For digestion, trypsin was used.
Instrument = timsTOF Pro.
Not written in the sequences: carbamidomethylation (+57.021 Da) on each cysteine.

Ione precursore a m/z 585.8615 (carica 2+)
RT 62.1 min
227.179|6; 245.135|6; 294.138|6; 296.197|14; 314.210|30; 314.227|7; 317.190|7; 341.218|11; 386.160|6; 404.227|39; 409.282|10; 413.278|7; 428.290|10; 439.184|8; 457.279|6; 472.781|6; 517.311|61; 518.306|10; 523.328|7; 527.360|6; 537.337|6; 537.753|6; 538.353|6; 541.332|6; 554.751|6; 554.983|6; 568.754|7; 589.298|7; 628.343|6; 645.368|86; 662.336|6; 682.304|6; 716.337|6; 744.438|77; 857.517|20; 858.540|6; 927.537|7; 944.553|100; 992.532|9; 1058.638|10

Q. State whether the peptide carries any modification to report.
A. Nope.

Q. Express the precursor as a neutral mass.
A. (m/z − 1.00728) × 2 = 1169.708 Da.

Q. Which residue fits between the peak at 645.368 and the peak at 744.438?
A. Gap: 99.070 | Match: valine (V) | Residue mass: 99.068

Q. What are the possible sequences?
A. LLSLVQLSAAR
Confidence: 0.99

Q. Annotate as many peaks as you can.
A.
227.179 b2
296.197 b3-H2O
314.210 b3
317.190 y3
341.218 internal-LVQ
404.227 y4
409.282 b4-H2O
413.278 internal-LSLV
472.781 y9^2+
517.311 y5
628.343 y6-NH3
645.368 y6
744.438 y7
857.517 y8
927.537 y9-NH3
944.553 y9

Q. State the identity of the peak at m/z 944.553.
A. The signal at m/z 944.553 corresponds to y9, namely the last 9 residues (SLVQLSAAR), charge 1+.

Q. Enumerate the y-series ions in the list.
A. y3, y4, y5, y6, y7, y8 and y9.

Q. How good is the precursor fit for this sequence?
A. Error -4.1 ppm vs. calculated m/z 585.8639.

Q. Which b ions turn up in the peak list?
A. b2 and b3.